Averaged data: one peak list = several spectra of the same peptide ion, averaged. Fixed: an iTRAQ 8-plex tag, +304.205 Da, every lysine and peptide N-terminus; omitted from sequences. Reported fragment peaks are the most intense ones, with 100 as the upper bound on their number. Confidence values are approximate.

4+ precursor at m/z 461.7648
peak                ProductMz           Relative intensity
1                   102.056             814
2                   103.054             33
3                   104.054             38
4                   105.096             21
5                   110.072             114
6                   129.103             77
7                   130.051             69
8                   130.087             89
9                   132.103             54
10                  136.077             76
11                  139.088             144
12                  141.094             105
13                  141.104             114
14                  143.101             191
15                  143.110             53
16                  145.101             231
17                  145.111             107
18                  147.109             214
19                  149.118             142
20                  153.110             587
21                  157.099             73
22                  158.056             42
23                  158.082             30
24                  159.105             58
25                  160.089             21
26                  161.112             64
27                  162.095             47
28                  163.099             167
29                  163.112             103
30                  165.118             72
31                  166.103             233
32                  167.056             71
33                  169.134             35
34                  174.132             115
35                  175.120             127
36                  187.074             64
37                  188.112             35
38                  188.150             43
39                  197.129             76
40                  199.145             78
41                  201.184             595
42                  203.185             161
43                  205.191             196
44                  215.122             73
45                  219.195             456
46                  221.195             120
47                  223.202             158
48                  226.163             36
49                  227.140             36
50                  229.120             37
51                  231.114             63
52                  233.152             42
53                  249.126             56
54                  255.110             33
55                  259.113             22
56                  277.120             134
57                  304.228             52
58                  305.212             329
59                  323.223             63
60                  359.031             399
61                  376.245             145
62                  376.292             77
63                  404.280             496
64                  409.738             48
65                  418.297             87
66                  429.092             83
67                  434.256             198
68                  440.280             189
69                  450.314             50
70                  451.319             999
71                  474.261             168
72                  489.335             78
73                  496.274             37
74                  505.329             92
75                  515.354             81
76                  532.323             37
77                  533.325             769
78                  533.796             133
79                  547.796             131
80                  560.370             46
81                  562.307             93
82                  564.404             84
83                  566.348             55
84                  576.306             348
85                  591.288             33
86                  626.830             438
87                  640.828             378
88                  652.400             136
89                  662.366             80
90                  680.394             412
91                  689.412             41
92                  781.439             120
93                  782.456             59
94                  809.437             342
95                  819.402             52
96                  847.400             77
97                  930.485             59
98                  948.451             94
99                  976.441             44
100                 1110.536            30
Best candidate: ELDREFGELK
Certainty: 99%
Mods: only the fixed ones | Theoretical neutral mass: 1843.0301 Da | Matched intensity: 25% | Protein's organism: Escherichia coli | Residues whose order the peaks leave open: L2-D3
Peaks accounted for: 102.056 is immonium E, 226.163 is y1^2, 305.212 is cleaved tag, 409.738 is b4^2, 434.256 is b1, 451.319 is y1, 474.261 is b5^2, 547.796 is b6^2, 564.404 is y2, 576.306 is b7^2, 640.828 is b8^2, 662.366 is b3, 930.485 is b5-17

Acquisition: Taxon: Escherichia coli. Fragmented using HCD.